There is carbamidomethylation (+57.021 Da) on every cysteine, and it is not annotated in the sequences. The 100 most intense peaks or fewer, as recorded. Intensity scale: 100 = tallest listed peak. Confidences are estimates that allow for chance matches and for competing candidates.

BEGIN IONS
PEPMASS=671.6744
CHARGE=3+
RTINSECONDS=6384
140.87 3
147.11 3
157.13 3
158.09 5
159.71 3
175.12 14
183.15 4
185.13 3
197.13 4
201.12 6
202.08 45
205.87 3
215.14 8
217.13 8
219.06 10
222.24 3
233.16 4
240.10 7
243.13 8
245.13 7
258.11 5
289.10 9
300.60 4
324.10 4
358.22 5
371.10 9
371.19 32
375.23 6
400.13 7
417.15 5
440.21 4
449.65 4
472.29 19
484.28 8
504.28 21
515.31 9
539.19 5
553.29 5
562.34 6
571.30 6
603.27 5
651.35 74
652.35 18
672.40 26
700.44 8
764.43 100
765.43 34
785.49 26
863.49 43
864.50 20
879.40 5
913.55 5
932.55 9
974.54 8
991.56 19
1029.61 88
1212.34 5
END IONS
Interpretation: IEQLSYCQQVLFETVR (prob. 99%)
Molecular formula: C89H141N23O28S
Monoisotopic mass: 2012.0037 Da
Mass error: -1.2 ppm
Intensity explained: 55%
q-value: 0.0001
Organism: Mus musculus
Neutral mass: 2012.001 Da
Order taken from the database: I1-E2, Y6-Q8, T14-V15
Peak identities:
175.12 y1
375.23 y3
504.28 y4
651.35 y5
764.43 y6
863.49 y7
991.56 y8
243.13 b2
371.19 b3
484.28 b4
571.30 b5
158.09 y1-NH3
358.22 y3-NH3
974.54 y8-NH3
553.29 b5-H2O
215.14 a2
201.12 int. LS
240.10 int. EQ-H2O
258.11 int. EQ
289.10 int. CQ
324.10 int. YC
539.19 int. SYCQ
652.35 y5 isotope
765.43 y6 isotope

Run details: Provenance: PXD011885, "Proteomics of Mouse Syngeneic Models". organism=Mus musculus. Conditions of this sample: strain: 4T1; tumor type: breast cancer; extract: membrane-enriched fraction. The proteins had been digested by trypsin. Acquisition: HCD on Q Exactive.